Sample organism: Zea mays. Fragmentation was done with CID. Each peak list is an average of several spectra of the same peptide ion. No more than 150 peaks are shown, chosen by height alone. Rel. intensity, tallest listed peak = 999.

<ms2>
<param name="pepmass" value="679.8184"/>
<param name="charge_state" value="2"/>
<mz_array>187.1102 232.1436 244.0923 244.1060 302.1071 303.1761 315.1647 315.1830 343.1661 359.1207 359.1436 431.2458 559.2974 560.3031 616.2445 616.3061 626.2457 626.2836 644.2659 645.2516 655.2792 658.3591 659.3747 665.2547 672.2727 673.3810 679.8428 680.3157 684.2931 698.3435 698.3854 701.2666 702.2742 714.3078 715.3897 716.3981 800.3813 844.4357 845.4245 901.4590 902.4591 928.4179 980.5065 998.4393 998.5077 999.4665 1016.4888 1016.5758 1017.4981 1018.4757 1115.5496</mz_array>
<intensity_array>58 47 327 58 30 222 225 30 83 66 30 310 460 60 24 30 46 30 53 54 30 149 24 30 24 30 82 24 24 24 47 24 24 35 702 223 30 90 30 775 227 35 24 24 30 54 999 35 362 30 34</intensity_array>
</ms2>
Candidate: AGDVDGEGVQGAAGR
Assignment confidence: 99%
Also possible: none found
Mods: none
Molecular formula: C53H87N19O23
Calculated monoisotopic mass: 1357.6222 Da
Explained intensity: 86%
Fragment matches: 232.1436 (y2+) | 244.0923 (b3+) | 303.1761 (y3+) | 315.1647 (a4+) | 343.1661 (b4+) | 359.1207 (int DGEG) | 431.2458 (y5+) | 559.2974 (y6+) | 560.3031 (y6+ isotope) | 626.2457 (b7-H2O+) | 644.2659 (b7+) | 658.3591 (y7+) | 698.3435 (y8-NH3+) | 701.2666 (b8+) | 715.3897 (y8+) | 716.3981 (y8+ isotope) | 844.4357 (y9+) | 901.4590 (y10+) | 902.4591 (y10+ isotope) | 928.4179 (b10+) | 998.5077 (y11-H2O+) | 999.4665 (y11-NH3+) | 1016.4888 (y11+) | 1017.4981 (y11+ isotope) | 1115.5496 (y12+)